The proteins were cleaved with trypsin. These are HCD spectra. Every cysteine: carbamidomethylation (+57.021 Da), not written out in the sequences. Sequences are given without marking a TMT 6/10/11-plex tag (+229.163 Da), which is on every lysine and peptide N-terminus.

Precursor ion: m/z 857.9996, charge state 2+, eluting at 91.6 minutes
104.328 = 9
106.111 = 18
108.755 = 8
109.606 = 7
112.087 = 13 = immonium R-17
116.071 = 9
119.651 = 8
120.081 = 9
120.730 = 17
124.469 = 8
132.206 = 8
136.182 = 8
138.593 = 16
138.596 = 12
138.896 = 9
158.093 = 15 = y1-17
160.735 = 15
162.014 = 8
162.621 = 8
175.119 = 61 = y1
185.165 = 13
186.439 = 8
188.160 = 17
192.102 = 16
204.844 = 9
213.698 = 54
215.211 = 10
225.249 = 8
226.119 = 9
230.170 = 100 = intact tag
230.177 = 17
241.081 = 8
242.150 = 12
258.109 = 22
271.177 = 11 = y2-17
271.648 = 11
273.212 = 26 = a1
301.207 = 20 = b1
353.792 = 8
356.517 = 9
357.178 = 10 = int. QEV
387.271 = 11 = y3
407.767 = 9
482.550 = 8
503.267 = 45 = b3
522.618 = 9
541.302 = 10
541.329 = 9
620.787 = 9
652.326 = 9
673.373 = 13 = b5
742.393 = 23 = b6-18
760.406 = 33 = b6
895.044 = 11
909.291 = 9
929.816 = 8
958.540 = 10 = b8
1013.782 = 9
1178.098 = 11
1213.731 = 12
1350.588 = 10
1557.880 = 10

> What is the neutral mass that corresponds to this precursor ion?
First m/z − 1.00728, then × 2: 1713.985 Da.

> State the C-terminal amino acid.
The residue is arginine (R).

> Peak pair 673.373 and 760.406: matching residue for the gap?
Gap 87.033: serine (S), residue mass 87.032.

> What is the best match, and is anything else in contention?
  ASDLGSVVIQEVLR, 99%

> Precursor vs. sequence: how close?
Theoretical m/z 857.9987; mass error +1.1 ppm.